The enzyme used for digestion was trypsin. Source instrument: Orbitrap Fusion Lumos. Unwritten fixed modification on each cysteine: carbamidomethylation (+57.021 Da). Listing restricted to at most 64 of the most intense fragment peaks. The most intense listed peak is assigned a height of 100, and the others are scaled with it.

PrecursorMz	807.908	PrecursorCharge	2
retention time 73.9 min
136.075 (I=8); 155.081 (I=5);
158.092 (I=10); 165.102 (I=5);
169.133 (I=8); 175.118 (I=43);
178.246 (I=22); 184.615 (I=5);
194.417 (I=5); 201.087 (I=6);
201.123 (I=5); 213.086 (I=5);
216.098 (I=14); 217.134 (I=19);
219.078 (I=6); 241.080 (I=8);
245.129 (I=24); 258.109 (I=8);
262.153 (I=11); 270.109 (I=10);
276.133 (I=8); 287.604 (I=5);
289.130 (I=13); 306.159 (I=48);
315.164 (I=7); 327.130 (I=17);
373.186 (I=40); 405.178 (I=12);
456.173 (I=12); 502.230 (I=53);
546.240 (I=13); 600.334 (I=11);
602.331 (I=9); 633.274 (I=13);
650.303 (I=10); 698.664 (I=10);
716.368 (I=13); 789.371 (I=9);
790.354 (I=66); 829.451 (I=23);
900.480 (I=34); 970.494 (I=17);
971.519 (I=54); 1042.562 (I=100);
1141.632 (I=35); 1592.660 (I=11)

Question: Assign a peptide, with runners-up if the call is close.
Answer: EESQVAAAINQAVER
Estimated confidence: high, 99%

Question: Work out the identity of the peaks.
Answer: 158.092: y1-NH3; 175.118: y1; 241.080: b2-H2O; 315.164: int(SQV); 456.173: b4-H2O; 602.331: y5; 716.368: y6; 829.451: y7; 900.480: y8; 971.519: y9; 1042.562: y10; 1141.632: y11

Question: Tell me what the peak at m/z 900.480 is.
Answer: The m/z 900.480 peak is y8, meaning the last 8 residues (AINQAVER), charge 1+.

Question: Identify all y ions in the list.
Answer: y1, y5, y6, y7, y8, y9, y10 and y11.